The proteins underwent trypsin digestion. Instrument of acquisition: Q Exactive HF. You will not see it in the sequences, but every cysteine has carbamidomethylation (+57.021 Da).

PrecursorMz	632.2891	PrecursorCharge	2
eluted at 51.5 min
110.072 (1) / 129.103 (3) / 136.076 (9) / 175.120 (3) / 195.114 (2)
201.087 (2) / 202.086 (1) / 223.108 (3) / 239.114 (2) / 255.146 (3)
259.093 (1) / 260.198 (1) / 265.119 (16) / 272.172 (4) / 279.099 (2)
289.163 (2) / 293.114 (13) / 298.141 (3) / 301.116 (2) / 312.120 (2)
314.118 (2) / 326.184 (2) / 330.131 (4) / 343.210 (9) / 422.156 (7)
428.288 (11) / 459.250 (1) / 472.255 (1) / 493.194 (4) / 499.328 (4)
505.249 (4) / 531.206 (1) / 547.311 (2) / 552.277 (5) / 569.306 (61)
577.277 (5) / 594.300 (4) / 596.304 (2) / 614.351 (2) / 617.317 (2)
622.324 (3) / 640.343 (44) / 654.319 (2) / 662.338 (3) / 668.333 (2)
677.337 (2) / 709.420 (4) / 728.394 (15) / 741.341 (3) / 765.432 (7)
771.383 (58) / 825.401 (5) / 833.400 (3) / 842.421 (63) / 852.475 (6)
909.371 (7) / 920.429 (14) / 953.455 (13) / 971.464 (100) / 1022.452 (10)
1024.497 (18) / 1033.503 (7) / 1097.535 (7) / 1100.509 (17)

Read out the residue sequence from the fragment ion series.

The precursor ion at m/z 632.2891 carries charge 2+, so its neutral mass is 1262.564 Da.

y series | from C-terminus | start H2O + H+ (19.018):
y1 175.120: +156.102 = R
y2 272.172: +97.052 = P
y3 343.210: +71.038 = A
y4 472.255: +129.045 = E
y5 569.306: +97.051 = P
y6 640.343: +71.037 = A
y7 771.383: +131.040 = M
y8 842.421: +71.038 = A
y9 971.464: +129.043 = E
y10 1100.509: +129.045 = E
What is left from the last y ion to MH+: 163.06 = Y

b ladder from the N-terminus, baseline proton = 1.007:
b2 293.114: +292.107 = a gap, perhaps E + Y
b3 422.156: +129.042 = E
b4 493.194: +71.038 = A

Answer: the peptide is YEEAMAPEAPR, with calculated mass 1262.560 Da.

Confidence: near certain, 99%
Ion assignments: 136.076 -> imm(Y) | 175.120 -> y1 | 201.087 -> int. EA | 255.146 -> y2-NH3 | 259.093 -> int. EE | 265.119 -> a2 | 272.172 -> y2 | 293.114 -> b2 | 298.141 -> int. APE | 312.120 -> int. EEA-H2O | 326.184 -> y3-NH3 | 330.131 -> int. EEA | 343.210 -> y3 | 422.156 -> b3 | 472.255 -> y4 | 493.194 -> b4 | 552.277 -> y5-NH3 | 569.306 -> y5 | 640.343 -> y6 | 771.383 -> y7 | 825.401 -> y8-NH3 | 842.421 -> y8 | 953.455 -> y9-H2O | 971.464 -> y9 | 1100.509 -> y10